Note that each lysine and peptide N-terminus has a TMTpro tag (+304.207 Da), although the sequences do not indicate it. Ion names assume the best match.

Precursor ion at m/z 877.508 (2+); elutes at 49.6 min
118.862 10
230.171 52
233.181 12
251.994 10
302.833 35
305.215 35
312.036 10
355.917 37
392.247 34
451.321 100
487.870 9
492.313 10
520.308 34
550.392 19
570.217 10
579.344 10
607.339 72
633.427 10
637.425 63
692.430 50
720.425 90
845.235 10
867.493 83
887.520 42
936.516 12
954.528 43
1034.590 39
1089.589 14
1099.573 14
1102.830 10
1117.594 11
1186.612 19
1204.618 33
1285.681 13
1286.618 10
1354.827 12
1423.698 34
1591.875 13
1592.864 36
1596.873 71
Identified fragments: 451.321 [y1], 550.392 [y2], 637.425 [y3], 887.520 [y5], 1034.590 [y6], 392.247 [b1], 520.308 [b2], 607.339 [b3], 720.425 [b4], 867.493 [b5], 954.528 [b6], 1117.594 [b7], 1204.618 [b8], 936.516 [b6-H2O], 1099.573 [b7-H2O], 1186.612 [b8-H2O], 1285.681 [b9-H2O], 492.313 [a2], 579.344 [a3], 692.430 [a4], 1089.589 [a7], 305.215 [tag ion]
Match: SQSLFSYSVK (firm)
Elemental formula: C68[13C]14H130N14[15N]4O23 | Calculated mass: 1752.9907 Da | Matched intensity: 68% | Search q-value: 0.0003 | From protein: Serum amyloid P-component (Apcs, P12246) | Residues: 66-75 | Measured neutral mass: 1753.001 Da

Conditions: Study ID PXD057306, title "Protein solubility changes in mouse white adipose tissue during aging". The sample was prepared from Mus musculus. Conditions of this sample: run type: fraction series; material: white adipose tissue; fraction: basic pH reverse phase fraction 40. Digestion enzyme: trypsin. Tandem mass spectra were obtained on Q Exactive HF by means of HCD fragmentation.